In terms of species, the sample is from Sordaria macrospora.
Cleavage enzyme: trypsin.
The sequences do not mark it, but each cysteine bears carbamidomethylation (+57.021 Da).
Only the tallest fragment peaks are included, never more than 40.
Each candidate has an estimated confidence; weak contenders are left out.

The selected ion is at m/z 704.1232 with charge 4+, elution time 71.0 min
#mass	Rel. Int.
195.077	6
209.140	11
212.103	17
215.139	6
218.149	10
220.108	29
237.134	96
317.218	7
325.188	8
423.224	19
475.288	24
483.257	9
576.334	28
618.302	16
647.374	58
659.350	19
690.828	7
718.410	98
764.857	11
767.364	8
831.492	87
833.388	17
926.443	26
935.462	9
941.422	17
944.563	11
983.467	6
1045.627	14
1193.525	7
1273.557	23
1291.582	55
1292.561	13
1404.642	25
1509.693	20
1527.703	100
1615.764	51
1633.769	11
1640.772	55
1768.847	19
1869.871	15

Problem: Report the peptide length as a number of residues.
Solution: 27 amino acid residues.

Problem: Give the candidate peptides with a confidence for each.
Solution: VHPPLDPSHESTTEIQTLLAATGTVAK [near certain]

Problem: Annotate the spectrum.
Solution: y2 at 218.149; y3 at 317.218; y5 at 475.288; y6 at 576.334; y7 at 647.374; y8 at 718.410; y9 at 831.492; y10 at 944.563; y11 at 1045.627; b2 at 237.134; b6 at 659.350; b14 at 1527.703; b15 at 1640.772; b16 at 1768.847; b17 at 1869.871; b17^2 at 935.462; b13-H2O^2 at 690.828; b14-H2O at 1509.693; b17-H2O^2 at 926.443; b18-NH3^2 at 983.467; a2 at 209.140; int TL at 215.139; int PPLD at 423.224

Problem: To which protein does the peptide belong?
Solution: Oxysterol-binding protein (SMACR_02977, A0A8S8ZZK9), residues 474 to 500.